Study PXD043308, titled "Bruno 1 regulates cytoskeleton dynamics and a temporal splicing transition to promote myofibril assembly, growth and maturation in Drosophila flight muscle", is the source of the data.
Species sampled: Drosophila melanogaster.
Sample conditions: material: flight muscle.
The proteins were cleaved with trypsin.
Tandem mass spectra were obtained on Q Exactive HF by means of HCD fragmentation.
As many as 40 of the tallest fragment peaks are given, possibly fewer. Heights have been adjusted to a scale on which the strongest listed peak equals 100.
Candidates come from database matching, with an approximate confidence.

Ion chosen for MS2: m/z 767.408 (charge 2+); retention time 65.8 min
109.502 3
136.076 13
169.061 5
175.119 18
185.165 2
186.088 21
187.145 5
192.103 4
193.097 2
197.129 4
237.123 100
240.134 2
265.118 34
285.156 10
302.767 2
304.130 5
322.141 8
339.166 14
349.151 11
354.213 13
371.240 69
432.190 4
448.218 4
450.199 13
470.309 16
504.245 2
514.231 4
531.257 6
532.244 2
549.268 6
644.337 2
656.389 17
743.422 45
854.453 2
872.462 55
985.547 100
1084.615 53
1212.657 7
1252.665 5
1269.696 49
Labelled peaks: y1 (175.119), y3 (371.240), y4 (470.309), y5 (656.389), y6 (743.422), y7 (872.462), y8 (985.547), y9 (1084.615), y11 (1269.696), b2 (265.118), b3 (322.141), b4 (450.199), b5 (549.268), y3-NH3 (354.213), y7-H2O (854.453), y11-NH3 (1252.665), b3-H2O (304.130), b4-H2O (432.190), b5-H2O (531.257), b5-NH3 (532.244), b6-H2O (644.337), a2 (237.123), internal GQ (186.088), internal VP (197.129), internal GQV (285.156), internal YGQ (349.151), internal YGQV (448.218), immonium Y (136.076)
Interpretation: TYGQVLESWVPVR
Confidence: 0.99
Also possible: none found
Mods: none | Elemental formula: C71H108N18O20 | Intensity explained: 93% | Backbone bonds with an ion: 10 of 12 | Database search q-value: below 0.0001 | Observed mass: 1532.801 Da | Residues whose order the peaks leave open: T1-Y2, P11-V12